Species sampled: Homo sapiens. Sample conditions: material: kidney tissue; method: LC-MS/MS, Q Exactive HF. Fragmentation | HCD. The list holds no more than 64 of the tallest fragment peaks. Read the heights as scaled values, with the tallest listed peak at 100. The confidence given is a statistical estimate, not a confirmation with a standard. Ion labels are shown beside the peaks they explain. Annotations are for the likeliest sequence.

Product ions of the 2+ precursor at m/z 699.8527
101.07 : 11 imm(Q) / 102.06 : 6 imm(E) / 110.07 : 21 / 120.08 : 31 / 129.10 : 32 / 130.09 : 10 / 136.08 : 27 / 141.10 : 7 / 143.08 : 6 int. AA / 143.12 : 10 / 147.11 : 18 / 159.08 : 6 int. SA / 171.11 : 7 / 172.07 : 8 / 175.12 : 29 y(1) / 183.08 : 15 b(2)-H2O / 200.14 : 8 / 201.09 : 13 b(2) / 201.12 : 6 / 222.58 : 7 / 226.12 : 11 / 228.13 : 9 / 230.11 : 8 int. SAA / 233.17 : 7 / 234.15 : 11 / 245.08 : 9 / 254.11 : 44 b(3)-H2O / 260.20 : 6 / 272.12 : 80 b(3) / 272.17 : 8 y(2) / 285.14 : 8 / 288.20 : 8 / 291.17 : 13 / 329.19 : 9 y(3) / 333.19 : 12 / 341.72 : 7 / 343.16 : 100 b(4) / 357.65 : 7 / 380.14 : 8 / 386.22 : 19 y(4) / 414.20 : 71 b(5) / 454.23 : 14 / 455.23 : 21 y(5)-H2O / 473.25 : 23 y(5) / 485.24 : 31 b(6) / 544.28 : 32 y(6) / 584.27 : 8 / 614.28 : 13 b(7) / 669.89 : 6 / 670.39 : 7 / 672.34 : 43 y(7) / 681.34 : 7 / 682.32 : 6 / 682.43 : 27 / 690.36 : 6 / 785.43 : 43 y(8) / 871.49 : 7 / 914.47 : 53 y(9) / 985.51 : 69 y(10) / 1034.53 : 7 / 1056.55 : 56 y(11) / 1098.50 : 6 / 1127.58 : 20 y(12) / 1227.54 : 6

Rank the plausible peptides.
{"[Acetyl]-ASAAAAELQASGGPR": 0.99}